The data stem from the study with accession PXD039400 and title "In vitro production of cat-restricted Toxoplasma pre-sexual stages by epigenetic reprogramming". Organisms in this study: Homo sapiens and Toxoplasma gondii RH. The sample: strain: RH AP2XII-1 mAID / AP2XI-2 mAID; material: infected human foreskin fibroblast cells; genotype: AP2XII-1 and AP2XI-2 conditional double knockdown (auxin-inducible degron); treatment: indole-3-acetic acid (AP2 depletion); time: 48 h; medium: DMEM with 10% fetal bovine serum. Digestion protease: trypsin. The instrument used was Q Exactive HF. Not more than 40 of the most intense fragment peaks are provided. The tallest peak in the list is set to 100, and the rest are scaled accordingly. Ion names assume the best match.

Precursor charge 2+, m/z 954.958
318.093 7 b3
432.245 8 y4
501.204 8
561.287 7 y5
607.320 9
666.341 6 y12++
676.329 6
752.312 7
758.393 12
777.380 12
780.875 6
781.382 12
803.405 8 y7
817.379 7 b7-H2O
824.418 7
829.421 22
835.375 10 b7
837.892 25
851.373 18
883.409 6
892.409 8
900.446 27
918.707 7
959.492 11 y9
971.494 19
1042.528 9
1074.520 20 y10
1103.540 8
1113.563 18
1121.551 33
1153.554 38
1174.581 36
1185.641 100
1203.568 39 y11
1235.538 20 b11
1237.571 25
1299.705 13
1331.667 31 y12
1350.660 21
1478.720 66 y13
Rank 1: DDSLFKEDGVELEVADK
Chance of being right: 0.99
Alternative assignments: -
Elemental formula: C82H129N19O33; Calculated mass: 1907.9000 Da; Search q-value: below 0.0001; Observed mass: 1907.901 Da